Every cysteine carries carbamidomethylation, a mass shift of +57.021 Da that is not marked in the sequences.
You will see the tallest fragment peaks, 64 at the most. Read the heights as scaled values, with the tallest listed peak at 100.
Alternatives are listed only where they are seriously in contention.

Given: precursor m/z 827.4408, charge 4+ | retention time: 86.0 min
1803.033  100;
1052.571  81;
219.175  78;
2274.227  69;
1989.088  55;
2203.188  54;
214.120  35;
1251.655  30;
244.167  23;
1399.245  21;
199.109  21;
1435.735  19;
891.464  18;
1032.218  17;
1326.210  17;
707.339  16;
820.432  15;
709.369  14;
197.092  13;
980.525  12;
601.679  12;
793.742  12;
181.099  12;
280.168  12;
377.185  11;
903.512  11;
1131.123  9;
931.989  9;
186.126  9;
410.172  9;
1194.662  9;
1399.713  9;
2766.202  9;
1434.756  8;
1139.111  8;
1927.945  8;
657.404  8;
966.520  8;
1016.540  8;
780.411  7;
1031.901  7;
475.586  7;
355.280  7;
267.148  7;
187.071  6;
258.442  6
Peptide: VNPTVFFDIAVDGEPLGRVSFELFADKVPK - 0.90
PTMs: none; Elemental formula: C155H236N36O44; Theoretical neutral mass: 3305.7336 Da; Mass error: +0.1 ppm; Intensity explained: 61%; Bonds covered: 10 of 29; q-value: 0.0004; Protein: Peptidyl-prolyl cis-trans isomerase A (PPIA, P62937); Residues: 2-31; Measured neutral mass: 3305.734 Da
Explained peaks:
* 1803.033 = y(16)
* 1052.571 = y(19)^2
* 2274.227 = y(21)
* 1989.088 = y(18)
* 2203.188 = y(20)
* 214.120 = b(2)
* 1251.655 = y(23)^2
* 244.167 = y(2)
* 199.109 = int(PT)
* 707.339 = int(PTVFFD)
* 197.092 = b(2)-NH3
* 601.679 = y(16)^3
* 181.099 = int(PT-H2O)
* 186.126 = a(2)
* 410.172 = int(FFD)
* 657.404 = y(6)
* 966.520 = y(17)^2
* 1031.901 = y(28)^3
* 187.071 = int(GE)

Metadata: The sample under study is from Homo sapiens. Sample details: material: laser-microdissected glomeruli (FFPE kidney biopsy); clinical group: dense deposit disease. Protein cleavage by trypsin.